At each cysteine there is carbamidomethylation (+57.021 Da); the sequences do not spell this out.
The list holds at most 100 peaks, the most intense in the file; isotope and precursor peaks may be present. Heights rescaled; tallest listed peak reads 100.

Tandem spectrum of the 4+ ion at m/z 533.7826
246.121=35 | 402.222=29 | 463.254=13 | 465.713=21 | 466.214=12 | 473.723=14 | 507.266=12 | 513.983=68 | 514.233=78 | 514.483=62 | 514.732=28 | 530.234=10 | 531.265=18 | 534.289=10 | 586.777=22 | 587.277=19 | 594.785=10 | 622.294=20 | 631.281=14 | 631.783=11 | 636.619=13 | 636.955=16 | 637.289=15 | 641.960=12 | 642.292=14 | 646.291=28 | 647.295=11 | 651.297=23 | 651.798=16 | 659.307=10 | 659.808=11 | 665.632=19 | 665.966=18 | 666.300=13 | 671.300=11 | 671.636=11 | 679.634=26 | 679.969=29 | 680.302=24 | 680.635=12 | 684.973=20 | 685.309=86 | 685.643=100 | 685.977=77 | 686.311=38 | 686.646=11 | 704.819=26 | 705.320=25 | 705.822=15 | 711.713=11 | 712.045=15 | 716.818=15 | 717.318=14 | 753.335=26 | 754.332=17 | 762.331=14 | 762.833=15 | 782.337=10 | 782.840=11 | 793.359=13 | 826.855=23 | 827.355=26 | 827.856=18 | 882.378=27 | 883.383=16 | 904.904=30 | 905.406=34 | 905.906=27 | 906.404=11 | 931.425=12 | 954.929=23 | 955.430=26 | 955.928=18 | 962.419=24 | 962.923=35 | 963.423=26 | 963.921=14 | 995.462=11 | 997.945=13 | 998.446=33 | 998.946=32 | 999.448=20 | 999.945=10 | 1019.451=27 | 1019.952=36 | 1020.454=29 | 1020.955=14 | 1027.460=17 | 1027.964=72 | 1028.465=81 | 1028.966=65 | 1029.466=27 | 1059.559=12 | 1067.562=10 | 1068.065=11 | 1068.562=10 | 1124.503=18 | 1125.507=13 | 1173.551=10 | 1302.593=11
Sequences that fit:
- LEVERDNFAQDLGTLRQK [60%]
Neutral mass: 2131.101 Da
Fragment annotation: nothing assigned

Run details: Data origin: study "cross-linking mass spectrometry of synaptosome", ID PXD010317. Sampled organism(s): Mus musculus. Sample details: run type: fraction series; strain: C57BL/6; material: hippocampus; extract: synaptosome fraction; treatment: DSSO cross-linking; fraction: SCX fraction 18. For digestion, trypsin was used. Fragmentation: ETD; instrument: LTQ Orbitrap Elite.